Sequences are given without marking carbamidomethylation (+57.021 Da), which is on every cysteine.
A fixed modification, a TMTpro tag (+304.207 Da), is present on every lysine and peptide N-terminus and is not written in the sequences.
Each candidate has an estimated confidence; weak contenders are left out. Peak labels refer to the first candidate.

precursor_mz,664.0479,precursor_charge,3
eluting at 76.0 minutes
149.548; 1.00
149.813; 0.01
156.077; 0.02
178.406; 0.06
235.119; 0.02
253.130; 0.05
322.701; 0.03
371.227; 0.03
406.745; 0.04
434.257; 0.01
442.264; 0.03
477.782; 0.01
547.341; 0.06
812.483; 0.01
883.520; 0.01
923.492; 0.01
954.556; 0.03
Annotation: 156.077 -> y1; 235.119 -> y2-H2O; 253.130 -> y2; 434.257 -> b1; 547.341 -> b2; 812.483 -> b5; 883.520 -> b6; 923.492 -> y10; 954.556 -> b7
Peptide call: ELPPAAAIGATSLVAAPH (90%)
Modified residues: only the fixed ones
Molecular formula: C84[13C]7H149N21[15N]2O26
Monoisotopic mass: 1989.1220 Da
Error: -0.0 ppm
Matched intensity: 15%
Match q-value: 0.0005
Specificity: one end was not made by the enzyme
Order taken from the database: P3-A5, G9-A16

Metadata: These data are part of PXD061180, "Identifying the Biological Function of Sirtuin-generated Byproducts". The sample originates from Homo sapiens. Recorded for this sample: strain: HCT116; material: cell lysate; extract: soluble fraction after 48-58 °C heat gradient; multiplexed treatments: water control, O-acetyl-ADP-ribose, ADP-ribose, nicotinamide, NAD, AMP (1 mM each). The peptides result from digestion with trypsin. Recorded with HCD fragmentation (instrument: Orbitrap Fusion Lumos).